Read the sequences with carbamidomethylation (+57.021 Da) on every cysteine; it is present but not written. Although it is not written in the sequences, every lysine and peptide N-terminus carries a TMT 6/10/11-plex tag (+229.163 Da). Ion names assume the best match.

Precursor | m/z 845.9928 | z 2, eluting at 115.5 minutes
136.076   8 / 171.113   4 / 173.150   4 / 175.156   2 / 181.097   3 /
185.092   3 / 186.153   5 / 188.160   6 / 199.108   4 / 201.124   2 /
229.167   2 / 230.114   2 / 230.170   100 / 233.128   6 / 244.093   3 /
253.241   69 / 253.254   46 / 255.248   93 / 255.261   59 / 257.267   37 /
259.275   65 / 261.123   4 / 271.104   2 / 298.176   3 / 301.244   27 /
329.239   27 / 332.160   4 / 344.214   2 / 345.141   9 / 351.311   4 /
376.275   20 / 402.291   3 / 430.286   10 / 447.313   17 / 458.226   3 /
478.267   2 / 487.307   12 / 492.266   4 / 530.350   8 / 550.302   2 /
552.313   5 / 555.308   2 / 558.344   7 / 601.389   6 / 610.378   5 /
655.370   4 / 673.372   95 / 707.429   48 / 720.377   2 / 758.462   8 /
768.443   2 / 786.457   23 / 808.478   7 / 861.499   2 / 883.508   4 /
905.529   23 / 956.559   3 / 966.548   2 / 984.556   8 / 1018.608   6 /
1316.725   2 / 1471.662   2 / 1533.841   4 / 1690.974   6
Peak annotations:
| m/z | ion |
|---|---|
| 376.275 | y1 |
| 447.313 | y2 |
| 610.378 | y3 |
| 707.429 | y4 |
| 808.478 | y5 |
| 905.529 | y6 |
| 1018.608 | y7 |
| 329.239 | b1 |
| 430.286 | b2 |
| 487.307 | b3 |
| 558.344 | b4 |
| 673.372 | b5 |
| 786.457 | b6 |
| 883.508 | b7 |
| 984.556 | b8 |
| 768.443 | b6-H2O |
| 966.548 | b8-H2O |
| 301.244 | a1 |
| 402.291 | a2 |
| 530.350 | a4 |
| 758.462 | a6 |
| 956.559 | a8 |
| 1690.974 | parent |
| 230.114 | TGA internal |
| 244.093 | GAD internal |
| 332.160 | PYA internal |
| 345.141 | TGAD internal |
| 136.076 | Imm-Y |
| 230.170 | tag ion |
Leading candidate: VTGADLPTPYAK (99%)
Modified residues: only the fixed ones | Molecular formula: C72[13C]8H129N15[15N]2O22 | Monoisotopic mass: 1689.9707 Da | Mass error: +0.2 ppm | Bond coverage: 11 of 11 | Precursor neutral mass: 1689.971 Da | Order not shown by the fragments: none

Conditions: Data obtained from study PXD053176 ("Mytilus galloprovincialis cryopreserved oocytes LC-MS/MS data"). This one is from Mytilus galloprovincialis. For digestion, trypsin was used. The peptides were measured on LTQ Orbitrap Elite.